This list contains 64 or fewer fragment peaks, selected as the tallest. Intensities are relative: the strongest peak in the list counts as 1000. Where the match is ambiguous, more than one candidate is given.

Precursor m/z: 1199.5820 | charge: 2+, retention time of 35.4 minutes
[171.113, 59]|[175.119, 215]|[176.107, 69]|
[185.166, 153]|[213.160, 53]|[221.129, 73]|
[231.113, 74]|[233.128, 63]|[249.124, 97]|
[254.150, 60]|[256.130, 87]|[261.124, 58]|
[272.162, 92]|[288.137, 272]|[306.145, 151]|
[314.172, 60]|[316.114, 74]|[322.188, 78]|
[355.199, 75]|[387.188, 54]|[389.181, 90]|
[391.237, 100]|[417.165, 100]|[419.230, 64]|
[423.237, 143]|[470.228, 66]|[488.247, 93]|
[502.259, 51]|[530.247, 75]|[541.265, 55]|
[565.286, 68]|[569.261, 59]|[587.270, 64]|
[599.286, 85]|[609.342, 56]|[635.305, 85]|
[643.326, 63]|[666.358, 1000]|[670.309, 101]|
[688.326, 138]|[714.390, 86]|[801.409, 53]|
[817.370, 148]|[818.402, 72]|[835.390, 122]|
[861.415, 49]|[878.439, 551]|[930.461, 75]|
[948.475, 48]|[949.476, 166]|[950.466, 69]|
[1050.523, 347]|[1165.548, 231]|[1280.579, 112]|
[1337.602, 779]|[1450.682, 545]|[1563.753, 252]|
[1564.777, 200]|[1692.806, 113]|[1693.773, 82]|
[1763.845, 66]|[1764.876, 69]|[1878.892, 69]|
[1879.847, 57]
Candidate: FTGLTDAEILGDDTAPDGSVTFR (99%)
PTMs: none
Molecular formula: C104H160N26O39
Theoretical neutral mass: 2397.1336 Da
Intensity explained: 73%
Cleavages seen: 19 of 22
From protein: Putative General secretion pathway protein D (NITMOv2_3369, A0A0K2GFN2)
Position in protein: 700-722
Protein's organism: Nitrospira moscoviensis
Order taken from the database: F1-T2, P16-D17, S19-V20
Interpreted peaks: 171.113 [internal-GL], 175.119 [y1], 221.129 [a2], 231.113 [b2-H2O], 249.124 [b2], 254.150 [internal-TGL-H2O], 272.162 [internal-TGL], 288.137 [b3-H2O], 306.145 [b3], 314.172 [internal-AEI], 316.114 [internal-DAE], 322.188 [y2], 387.188 [internal-GLTD], 391.237 [a4], 417.165 [internal-TDAE], 419.230 [b4], 423.237 [y3], 609.342 [y5], 635.305 [b6], 666.358 [y6], 688.326 [b7-H2O], 817.370 [b8-H2O], 835.390 [b8], 861.415 [y8-NH3], 878.439 [y8], 930.461 [b9-H2O], 948.475 [b9], 949.476 [y9], 1050.523 [y10], 1165.548 [y11], 1280.579 [y12], 1337.602 [y13], 1450.682 [y14], 1692.806 [y16], 1763.845 [y17], 1878.892 [y18]

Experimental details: The sample was obtained from Nitrospira moscoviensis. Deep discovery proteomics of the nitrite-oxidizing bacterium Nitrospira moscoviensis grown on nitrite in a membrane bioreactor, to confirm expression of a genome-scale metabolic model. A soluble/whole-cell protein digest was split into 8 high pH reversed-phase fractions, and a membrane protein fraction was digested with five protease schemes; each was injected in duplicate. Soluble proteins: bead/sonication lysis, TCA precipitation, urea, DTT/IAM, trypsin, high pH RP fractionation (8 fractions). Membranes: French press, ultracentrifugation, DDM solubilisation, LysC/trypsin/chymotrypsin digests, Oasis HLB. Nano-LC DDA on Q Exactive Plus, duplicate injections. Conditions of this sample: strain: M-1; genome: NZ_CP011801.1; material: cells; medium: NOB mineral salts medium with nitrite; setting: membrane bioreactor, steady state; extract: membrane protein fraction (DDM solubilised). Proteolytic enzyme: trypsin.